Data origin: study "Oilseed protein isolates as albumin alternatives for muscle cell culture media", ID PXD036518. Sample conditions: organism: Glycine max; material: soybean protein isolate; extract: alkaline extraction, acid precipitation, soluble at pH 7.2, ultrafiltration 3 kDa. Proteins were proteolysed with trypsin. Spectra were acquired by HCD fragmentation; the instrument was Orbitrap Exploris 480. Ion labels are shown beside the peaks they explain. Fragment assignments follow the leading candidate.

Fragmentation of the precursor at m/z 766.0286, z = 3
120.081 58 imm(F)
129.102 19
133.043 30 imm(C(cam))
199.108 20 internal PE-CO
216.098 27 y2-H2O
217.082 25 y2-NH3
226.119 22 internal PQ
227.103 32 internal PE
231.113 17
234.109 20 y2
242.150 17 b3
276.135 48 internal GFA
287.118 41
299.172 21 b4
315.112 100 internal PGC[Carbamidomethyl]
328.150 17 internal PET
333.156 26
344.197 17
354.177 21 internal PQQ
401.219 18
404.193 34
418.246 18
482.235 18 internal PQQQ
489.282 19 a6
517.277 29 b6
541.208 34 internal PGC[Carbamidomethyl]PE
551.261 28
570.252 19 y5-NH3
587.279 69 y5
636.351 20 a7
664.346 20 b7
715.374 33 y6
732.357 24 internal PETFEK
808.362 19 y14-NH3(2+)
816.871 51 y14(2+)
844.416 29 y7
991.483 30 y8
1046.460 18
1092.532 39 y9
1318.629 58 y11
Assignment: GAIGFAFPGC[Carbamidomethyl]PETFEKPQQQS
ID confidence: 0.99
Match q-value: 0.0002